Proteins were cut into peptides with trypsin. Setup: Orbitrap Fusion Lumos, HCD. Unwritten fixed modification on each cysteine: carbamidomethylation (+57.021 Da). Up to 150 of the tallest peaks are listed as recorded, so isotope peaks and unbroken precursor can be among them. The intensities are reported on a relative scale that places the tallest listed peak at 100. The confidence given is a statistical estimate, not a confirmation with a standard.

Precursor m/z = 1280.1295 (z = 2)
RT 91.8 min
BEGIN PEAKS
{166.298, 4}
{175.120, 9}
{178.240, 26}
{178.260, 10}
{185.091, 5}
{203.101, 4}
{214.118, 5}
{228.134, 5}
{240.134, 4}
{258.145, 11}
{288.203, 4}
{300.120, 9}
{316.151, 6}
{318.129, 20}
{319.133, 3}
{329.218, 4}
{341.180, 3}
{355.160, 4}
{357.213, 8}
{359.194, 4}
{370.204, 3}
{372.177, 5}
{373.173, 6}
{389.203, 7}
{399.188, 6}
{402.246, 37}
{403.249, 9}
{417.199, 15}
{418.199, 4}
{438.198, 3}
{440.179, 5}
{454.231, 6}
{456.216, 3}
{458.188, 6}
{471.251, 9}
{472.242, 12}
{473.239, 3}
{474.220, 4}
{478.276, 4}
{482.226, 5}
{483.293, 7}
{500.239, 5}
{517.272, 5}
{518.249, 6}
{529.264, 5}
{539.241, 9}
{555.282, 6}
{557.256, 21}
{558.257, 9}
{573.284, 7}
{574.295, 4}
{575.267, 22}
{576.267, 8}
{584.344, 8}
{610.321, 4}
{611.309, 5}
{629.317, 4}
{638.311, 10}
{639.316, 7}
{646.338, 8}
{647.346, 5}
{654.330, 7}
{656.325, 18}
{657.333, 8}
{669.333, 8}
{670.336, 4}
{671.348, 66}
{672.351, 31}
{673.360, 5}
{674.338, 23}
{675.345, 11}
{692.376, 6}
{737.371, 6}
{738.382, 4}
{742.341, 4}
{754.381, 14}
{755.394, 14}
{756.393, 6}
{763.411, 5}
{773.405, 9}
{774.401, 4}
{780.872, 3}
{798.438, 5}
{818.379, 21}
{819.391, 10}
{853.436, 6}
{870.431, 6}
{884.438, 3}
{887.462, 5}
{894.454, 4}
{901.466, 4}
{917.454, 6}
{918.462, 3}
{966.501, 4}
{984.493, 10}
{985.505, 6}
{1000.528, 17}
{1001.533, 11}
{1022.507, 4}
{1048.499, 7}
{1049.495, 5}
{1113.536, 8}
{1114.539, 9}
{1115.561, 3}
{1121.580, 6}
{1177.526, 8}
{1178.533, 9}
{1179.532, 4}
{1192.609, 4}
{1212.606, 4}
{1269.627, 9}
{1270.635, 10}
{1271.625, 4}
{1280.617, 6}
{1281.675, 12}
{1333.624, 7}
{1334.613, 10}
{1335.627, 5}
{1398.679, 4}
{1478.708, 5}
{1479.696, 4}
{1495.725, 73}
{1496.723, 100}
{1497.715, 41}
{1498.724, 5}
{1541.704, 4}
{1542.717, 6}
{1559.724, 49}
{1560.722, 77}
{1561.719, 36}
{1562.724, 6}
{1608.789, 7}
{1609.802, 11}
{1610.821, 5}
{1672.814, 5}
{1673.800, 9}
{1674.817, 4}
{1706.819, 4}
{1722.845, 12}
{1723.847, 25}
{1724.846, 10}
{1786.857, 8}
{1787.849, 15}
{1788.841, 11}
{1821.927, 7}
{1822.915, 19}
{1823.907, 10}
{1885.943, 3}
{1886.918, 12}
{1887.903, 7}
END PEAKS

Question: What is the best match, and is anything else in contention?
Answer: TTDVTGVVNLPEGVEMVM(ox)PGDNIR, 99%

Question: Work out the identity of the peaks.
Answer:
| m/z | ion |
|---|---|
| 175.120 | y1 |
| 288.203 | y2 |
| 402.246 | y3 |
| 517.272 | y4 |
| 574.295 | y5 |
| 671.348 | y6 |
| 818.379 | y7 |
| 917.454 | y8 |
| 1048.499 | y9 |
| 1177.526 | y10 |
| 1333.624 | y12 |
| 1559.724 | y14 |
| 1672.814 | y15 |
| 1786.857 | y16 |
| 1885.943 | y17 |
| 1121.580 | y21^2 |
| 203.101 | b2 |
| 318.129 | b3 |
| 417.199 | b4 |
| 518.249 | b5 |
| 575.267 | b6 |
| 674.338 | b7 |
| 773.405 | b8 |
| 887.462 | b9 |
| 1000.528 | b10 |
| 654.330 | y6-NH3 |
| 754.381 | y7-CH4SO |
| 1113.536 | y10-CH4SO |
| 1212.606 | y11-CH4SO |
| 1269.627 | y12-CH4SO |
| 1398.679 | y13-CH4SO |
| 1495.725 | y14-CH4SO |
| 1541.704 | y14-H2O |
| 1542.717 | y14-NH3 |
| 1722.845 | y16-CH4SO |
| 1821.927 | y17-CH4SO |
| 984.493 | y18-NH3^2 |
| 185.091 | b2-H2O |
| 300.120 | b3-H2O |
| 399.188 | b4-H2O |
| 500.239 | b5-H2O |
| 557.256 | b6-H2O |
| 656.325 | b7-H2O |
| 755.394 | b8-H2O |
| 870.431 | b9-NH3 |
| 1723.847 | b17-H2O |
| 389.203 | a4 |
| 646.338 | a7 |
| 214.118 | VN internal |
| 228.134 | NL internal |
| 240.134 | VTG-H2O internal |
| 258.145 | VTG internal |
| 316.151 | TDV internal |
| 357.213 | VTGV internal |
| 373.173 | DVTG internal |
| 454.231 | NLPE internal |
| 319.133 | b3+i |
| 403.249 | y3+i |
| 418.199 | b4+i |
| 558.257 | b6-H2O+i |
| 576.267 | b6+i |
| 647.346 | a7+i |
| 657.333 | b7-H2O+i |
| 672.351 | y6+i |
| 673.360 | y6+2i |
| 675.345 | b7+i |
| 756.393 | b8-H2O+i |
| 774.401 | b8+i |
| 918.462 | y8+i |
| 1001.533 | b10+i |
| 1049.495 | y9+i |
| 1114.539 | y10-CH4SO+i |
| 1178.533 | y10+i |
| 1179.532 | y10+2i |
| 1270.635 | y12-CH4SO+i |
| 1496.723 | y14-CH4SO+i |
| 1497.715 | y14-CH4SO+2i |
| 1498.724 | y14-CH4SO+3i |
| 1560.722 | y14+i |
| 1561.719 | y14+2i |
| 1562.724 | y14+3i |
| 1724.846 | b17-H2O+i |
| 1787.849 | y16+i |
| 1788.841 | y16+2i |

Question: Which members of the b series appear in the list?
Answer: b2, b3, b4, b5, b6, b7, b8, b9 and b10.